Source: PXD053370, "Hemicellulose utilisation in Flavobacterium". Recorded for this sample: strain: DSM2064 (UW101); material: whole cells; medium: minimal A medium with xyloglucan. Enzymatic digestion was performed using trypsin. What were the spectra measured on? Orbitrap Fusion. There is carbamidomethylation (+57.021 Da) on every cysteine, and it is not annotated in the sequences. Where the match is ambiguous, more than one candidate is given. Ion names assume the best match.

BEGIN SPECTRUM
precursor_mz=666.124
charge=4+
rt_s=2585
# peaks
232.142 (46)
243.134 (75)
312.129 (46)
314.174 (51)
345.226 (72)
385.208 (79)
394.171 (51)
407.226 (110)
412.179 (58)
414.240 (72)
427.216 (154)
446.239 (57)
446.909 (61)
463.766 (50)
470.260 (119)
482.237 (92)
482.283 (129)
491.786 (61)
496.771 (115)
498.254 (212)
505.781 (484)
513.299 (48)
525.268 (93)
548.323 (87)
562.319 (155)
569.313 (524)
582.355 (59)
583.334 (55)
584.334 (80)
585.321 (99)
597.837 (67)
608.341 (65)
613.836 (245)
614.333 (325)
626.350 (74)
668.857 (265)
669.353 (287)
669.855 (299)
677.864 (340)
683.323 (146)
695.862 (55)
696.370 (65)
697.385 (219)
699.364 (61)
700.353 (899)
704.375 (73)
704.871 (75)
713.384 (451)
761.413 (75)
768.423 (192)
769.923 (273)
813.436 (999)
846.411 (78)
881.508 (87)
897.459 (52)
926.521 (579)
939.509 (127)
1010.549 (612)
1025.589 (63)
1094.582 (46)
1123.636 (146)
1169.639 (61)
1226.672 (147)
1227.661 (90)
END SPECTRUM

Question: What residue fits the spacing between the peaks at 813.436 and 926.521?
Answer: Subtraction gives 113.085, which matches the residue mass of leucine or isoleucine (L/I) (113.084).

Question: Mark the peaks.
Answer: 232.14: y2, 243.13: b2, 314.17: b3, 345.23: y3, 385.21: b4, 407.23: y7^2+, 427.22: int PTID, 463.77: y8^2+, 470.26: b9^2+, 482.28: y4, 496.77: b10-18^2+, 498.25: int PTIDA, 505.78: b10^2+, 513.30: b5, 562.32: b11^2+, 569.31: y5, 585.32: y11^2+, 613.84: y12^2+, 614.33: y12^2+ M+1, 668.86: y13-18^2+, 669.35: y13-17^2+, 669.86: y13-17^2+ M+1, 677.86: y13^2+, 683.32: y6-17, 700.35: y6, 704.38: y14-18^2+, 704.87: y14-17^2+, 713.38: y14^2+, 761.41: y15-17^2+, 769.92: y15^2+, 813.44: y7, 926.52: y8, 939.51: b9, 1010.55: b10, 1025.59: y9, 1123.64: b11, 1169.64: y11, 1226.67: y12

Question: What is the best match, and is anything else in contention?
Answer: IEAAKPTIDAILAQGGSVILMSHLGR (very strong)

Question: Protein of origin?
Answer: Phosphoglycerate kinase (pgk, A0A444VWL8, Flavobacterium anhuiense), residues 36 to 61.

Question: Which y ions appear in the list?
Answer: y2, y3, y4, y5, y6, y7, y8, y9, y11, y12, y13, y14 and y15.